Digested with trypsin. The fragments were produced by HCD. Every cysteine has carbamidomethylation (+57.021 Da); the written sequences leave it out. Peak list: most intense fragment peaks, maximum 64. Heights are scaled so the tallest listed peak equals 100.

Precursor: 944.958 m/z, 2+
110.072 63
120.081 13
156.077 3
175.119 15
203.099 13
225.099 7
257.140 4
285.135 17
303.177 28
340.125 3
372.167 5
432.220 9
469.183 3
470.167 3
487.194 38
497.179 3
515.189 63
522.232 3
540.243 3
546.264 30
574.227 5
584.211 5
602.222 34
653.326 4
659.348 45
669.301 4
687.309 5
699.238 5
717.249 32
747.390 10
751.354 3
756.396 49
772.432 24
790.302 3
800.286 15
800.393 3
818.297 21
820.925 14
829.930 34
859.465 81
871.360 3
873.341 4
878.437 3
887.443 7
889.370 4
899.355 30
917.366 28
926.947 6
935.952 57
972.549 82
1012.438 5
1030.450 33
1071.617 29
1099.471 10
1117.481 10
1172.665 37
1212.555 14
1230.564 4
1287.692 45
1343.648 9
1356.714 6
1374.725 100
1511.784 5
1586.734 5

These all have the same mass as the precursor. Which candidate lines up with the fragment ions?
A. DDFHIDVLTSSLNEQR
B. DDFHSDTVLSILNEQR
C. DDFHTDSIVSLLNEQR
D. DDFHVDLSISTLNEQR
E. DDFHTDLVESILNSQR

Chosen: B (DDFHSDTVLSILNEQR). Matched b and y fragment ions: 14 for A, 26 for B, 20 for C, 14 for D and 9 for E.

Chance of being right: 0.99
Peaks accounted for: imm H = 110.072 | imm F = 120.081 | y1 = 175.119 | int. HS = 225.099 | int. FH-CO = 257.140 | int. FH = 285.135 | y2 = 303.177 | int. HSD = 340.125 | int. FHS = 372.167 | y3 = 432.220 | a4 = 487.194 | b4-H2O = 497.179 | b4 = 515.189 | y4 = 546.264 | a5 = 574.227 | b5-H2O = 584.211 | b5 = 602.222 | y5 = 659.348 | b6-H2O = 699.238 | b6 = 717.249 | y13-H2O++ = 747.390 | y13++ = 756.396 | y6 = 772.432 | a7 = 790.302 | b7-H2O = 800.286 | b7 = 818.297 | y14-H2O++ = 820.925 | y14++ = 829.930 | y7 = 859.465 | y15-H2O++ = 878.437 | y15++ = 887.443 | a8 = 889.370 | b8-H2O = 899.355 | b8 = 917.366 | precursor-H2O++ = 935.952 | y8 = 972.549 | b9-H2O = 1012.438 | b9 = 1030.450 | y9 = 1071.617 | b10-H2O = 1099.471 | b10 = 1117.481 | y10 = 1172.665 | b11-H2O = 1212.555 | b11 = 1230.564 | y11 = 1287.692 | b12 = 1343.648 | y12-H2O = 1356.714 | y12 = 1374.725 | y13 = 1511.784 | b14 = 1586.734